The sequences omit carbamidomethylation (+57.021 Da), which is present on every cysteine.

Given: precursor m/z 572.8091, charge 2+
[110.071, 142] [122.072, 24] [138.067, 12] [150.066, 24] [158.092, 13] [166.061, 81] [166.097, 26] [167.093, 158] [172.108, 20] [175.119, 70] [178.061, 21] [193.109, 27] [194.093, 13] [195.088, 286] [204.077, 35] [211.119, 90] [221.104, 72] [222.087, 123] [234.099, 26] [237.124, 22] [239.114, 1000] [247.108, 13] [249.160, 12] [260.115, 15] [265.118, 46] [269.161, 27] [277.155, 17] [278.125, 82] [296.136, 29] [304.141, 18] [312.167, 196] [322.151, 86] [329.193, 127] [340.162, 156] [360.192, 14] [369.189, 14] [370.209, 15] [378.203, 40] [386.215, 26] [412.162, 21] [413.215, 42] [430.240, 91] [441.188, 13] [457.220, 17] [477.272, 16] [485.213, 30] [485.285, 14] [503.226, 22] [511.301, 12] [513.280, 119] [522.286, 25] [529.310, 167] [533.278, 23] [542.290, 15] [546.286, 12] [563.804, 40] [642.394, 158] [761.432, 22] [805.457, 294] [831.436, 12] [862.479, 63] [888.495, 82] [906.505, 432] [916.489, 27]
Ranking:
* THTYIVTPGR, 99%
Chemical formula: C51H81N15O15 | Matched intensity: 73% | Stretches of unproven order: P8-G9
Explained peaks:
110.07,imm(H)
158.09,y1-17
175.12,y1
211.12,a2
221.10,b2-18
237.12,int. TY-28
239.11,b2
247.11,int. TY-18
249.16,int. YI-28
265.12,int. TY
277.16,int. YI
312.17,a3
322.15,b3-18
329.19,y3
340.16,b3
360.19,int. TYI-18
378.20,int. TYI
413.22,y4-17
430.24,y4
477.27,int. TYIV
485.21,b4-18
503.23,b4
511.30,y5-18
513.28,y9-18^2+
522.29,y9^2+
529.31,y5
563.80,parent-18^2+
642.39,y6
805.46,y7
888.50,y8-18
906.51,y8

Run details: The sample: run type: standard. Fragmentation by HCD. No biological sample was used; the peptides were synthesised.